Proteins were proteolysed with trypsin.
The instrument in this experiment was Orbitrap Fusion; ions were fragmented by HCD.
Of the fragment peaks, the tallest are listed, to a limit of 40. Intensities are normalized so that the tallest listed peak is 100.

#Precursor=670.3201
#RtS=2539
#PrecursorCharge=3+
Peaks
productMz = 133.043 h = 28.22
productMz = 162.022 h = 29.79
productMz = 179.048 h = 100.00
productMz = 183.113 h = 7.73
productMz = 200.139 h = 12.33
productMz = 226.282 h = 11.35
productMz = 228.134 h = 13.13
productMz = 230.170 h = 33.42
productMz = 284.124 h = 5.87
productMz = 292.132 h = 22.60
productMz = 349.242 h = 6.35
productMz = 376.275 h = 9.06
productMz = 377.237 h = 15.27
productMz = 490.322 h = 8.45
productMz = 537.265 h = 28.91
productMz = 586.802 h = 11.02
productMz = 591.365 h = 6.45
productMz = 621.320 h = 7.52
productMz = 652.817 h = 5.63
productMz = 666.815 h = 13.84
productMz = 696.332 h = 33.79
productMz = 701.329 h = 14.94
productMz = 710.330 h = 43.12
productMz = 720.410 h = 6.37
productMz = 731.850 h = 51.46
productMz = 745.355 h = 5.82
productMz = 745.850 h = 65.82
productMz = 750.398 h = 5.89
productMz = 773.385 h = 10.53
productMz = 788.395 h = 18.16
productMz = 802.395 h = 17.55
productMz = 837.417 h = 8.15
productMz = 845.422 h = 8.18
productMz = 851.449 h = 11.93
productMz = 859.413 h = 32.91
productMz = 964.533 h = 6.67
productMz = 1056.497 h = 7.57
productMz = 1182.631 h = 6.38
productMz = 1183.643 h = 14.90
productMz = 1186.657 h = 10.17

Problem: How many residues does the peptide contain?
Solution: 16 residues in total.

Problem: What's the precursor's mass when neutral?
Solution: 2007.938 Da [(m/z − 1.00728) × 3].

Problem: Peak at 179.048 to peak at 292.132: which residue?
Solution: With a residue mass of 113.084, leucine or isoleucine (L/I) matches the gap of 113.084.

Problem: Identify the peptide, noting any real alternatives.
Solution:
* [TMT6plex]-GEMSRPGEVC[Carbamidomethyl]SALNLC[Carbamidomethyl] | 99%

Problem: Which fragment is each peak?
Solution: [(179.048, "y(1)"), (292.132, "y(2)"), (731.850, "y(13)^2"), (537.265, "b(8)^2"), (586.802, "b(9)^2"), (666.815, "b(10)^2"), (710.330, "b(11)^2"), (745.850, "b(12)^2"), (802.395, "b(13)^2"), (859.413, "b(14)^2"), (773.385, "b(5)-17"), (1056.497, "b(8)-17"), (701.329, "b(11)-18^2"), (200.139, "int LN-28"), (228.134, "int LN"), (284.124, "int PGE"), (133.043, "Imm-C(cam)"), (230.170, "intact tag")]

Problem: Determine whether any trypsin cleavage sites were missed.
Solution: No missed cleavages.

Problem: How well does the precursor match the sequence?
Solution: The theoretical value, m/z 670.3199, yields a relative error of +0.3 ppm.

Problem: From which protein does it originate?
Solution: Prosaposin (PSAP, P07602), residues 123 to 138.

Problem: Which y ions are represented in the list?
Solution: y1, y2 and y13.